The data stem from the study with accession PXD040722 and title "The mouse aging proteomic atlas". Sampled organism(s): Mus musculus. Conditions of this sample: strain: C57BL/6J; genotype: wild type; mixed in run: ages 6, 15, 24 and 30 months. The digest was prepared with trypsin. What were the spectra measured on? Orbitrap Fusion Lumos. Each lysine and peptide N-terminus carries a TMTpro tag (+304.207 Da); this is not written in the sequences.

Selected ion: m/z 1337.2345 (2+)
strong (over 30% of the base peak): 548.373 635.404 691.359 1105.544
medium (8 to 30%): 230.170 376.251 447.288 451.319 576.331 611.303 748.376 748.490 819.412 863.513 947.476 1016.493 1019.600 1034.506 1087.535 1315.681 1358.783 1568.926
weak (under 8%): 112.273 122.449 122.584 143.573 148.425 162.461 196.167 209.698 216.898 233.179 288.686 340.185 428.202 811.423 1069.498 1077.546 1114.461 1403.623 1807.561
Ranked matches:
1. AAEN[Deamidated]GAQSAPLPLEGVDISPK	firm
Modified residues: deamidation on N4
Chemical formula: C105[13C]14H195N25[15N]4O39
Precursor error: +1.0 ppm
Explained intensity: 85%
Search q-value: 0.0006
Measured neutral mass: 2672.454 Da
Order not fixed by the main ion series: P10-L11, P12-E14, G15-V16
Labelled peaks:
m/z 548.373: y(2)
m/z 691.359: b(4)
m/z 1105.544: b(9)
m/z 635.404: y(3)
m/z 1315.681: b(11)
m/z 1034.506: b(8)
m/z 1358.783: y(10)
m/z 576.331: b(3)
m/z 947.476: b(7)
m/z 376.251: b(1)
m/z 447.288: b(2)
m/z 1087.535: b(9)-H2O
m/z 748.490: y(4)
m/z 611.303: PLEGVD internal
m/z 451.319: y(1)
m/z 1568.926: y(12)
m/z 863.513: y(5)
m/z 819.412: b(6)
m/z 1016.493: b(8)-H2O
m/z 1019.600: y(7)
m/z 748.376: b(5)
m/z 1077.546: a(9)
m/z 340.185: PLE internal